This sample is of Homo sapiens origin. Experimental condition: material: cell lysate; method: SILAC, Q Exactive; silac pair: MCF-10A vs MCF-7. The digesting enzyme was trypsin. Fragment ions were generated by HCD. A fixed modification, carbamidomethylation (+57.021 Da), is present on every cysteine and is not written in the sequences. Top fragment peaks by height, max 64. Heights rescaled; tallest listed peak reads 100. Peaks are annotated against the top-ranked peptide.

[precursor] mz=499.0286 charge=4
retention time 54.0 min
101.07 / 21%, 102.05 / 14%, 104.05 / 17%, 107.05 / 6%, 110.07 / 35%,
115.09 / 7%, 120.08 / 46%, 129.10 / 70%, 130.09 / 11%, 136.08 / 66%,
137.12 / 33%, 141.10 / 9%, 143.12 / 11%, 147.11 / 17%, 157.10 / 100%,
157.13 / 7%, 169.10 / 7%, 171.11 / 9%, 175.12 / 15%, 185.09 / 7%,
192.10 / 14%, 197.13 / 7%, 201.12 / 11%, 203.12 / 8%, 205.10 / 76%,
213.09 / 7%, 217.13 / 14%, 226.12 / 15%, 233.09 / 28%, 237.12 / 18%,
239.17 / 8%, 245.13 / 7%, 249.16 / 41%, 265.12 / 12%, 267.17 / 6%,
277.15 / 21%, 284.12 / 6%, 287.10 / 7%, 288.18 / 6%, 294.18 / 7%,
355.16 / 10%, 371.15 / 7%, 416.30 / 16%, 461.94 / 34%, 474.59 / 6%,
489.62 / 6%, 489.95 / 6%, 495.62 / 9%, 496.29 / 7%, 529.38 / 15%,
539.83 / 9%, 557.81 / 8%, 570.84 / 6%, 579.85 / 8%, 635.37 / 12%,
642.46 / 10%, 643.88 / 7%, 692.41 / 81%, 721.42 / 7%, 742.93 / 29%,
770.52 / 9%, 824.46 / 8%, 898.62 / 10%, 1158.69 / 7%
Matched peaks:
- y1 +R, 175.12
- y3 +KI, 416.30
- y4 +I, 529.38
- y5 +I, 642.46
- y6 +Q, 770.52
- y9 +EMK, 1158.69
- y9²⁺, 579.85
- y10²⁺ +Q, 643.88
- y11²⁺ +P, 692.41
- y11³⁺, 461.94
- y12²⁺ +T, 742.93
- y12³⁺, 495.62
- y13²⁺ +Y, 824.46
- b2 +TM, 233.09
- y9-H2O²⁺, 570.84
- y10-NH3²⁺, 635.37
- a2, 205.10
- internal ML-CO, 217.13
- internal PQ, 226.12
- internal YT-CO, 237.12
- internal ML, 245.13
- internal LY-CO, 249.16
- internal YT, 265.12
- internal LY, 277.15
- internal PQE, 355.16
- immonium Q, 101.07
- immonium E, 102.05
- immonium M, 104.05
- immonium Y, 136.08
Suggested sequence: TMLYTPQEMKQIIKIR
Match confidence: 0.99
Modified residues: none
Calculated monoisotopic mass: 1992.0900 Da
Error: -2.4 ppm
Bonds covered: 11 of 15
Measured neutral mass: 1992.085 Da